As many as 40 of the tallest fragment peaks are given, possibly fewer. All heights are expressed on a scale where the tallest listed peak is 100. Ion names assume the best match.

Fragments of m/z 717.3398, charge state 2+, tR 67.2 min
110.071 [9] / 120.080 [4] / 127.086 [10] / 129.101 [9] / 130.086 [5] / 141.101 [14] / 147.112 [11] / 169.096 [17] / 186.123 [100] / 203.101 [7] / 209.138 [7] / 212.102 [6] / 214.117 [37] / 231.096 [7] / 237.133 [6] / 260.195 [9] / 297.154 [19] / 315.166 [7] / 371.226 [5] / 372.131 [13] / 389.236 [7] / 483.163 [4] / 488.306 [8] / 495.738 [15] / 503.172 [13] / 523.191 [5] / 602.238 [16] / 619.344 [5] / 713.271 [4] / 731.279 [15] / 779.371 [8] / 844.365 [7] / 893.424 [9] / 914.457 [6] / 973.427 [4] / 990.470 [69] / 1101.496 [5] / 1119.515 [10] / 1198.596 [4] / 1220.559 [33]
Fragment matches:
m/z 129.101: y1-H2O
m/z 130.086: y1-NH3
m/z 147.112: y1
m/z 186.123: a2
m/z 203.101: internal TE-CO
m/z 212.102: internal PN
m/z 214.117: b2
m/z 231.096: internal TE
m/z 260.195: y2
m/z 297.154: b3-H2O
m/z 315.166: b3
m/z 371.226: y3-H2O
m/z 372.131: internal PNC(+57.02)
m/z 389.236: y3
m/z 488.306: y4
m/z 495.738: y8^2
m/z 503.172: internal PNC(+57.02)M
m/z 602.238: internal PNC(+57.02)MV
m/z 619.344: y5
m/z 731.279: internal PNC(+57.02)MVE
m/z 779.371: y6
m/z 893.424: y7
m/z 990.470: y8
m/z 1101.496: y9-H2O
m/z 1119.515: y9
m/z 1220.559: y10
Candidates:
#1 NVTEPNC(+57.02)MVELK (firm)
PTMs: carbamidomethylation on C7
Molecular formula: C59H100N16O21S2
Intensity explained: 81%
Backbone bonds with an ion: 10 of 11
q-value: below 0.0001
Measured neutral mass: 1432.665 Da

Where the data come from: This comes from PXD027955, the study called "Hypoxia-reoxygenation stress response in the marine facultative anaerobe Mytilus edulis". Sample: Mytilus edulis. The study tests how isolated mitochondria of the blue mussel respond to acute hypoxia-reoxygenation stress (10 min anoxia then 15 min reoxygenation) compared with normoxic controls. Enriched mitochondrial phosphoproteins were analysed by label-free LC-MS/MS in five biological replicates per condition. The sample: material: digestive gland mitochondria; extract: phosphoprotein enrichment; treatment: normoxic control. Peptides were produced with trypsin as the protease. Instrument | Q Exactive.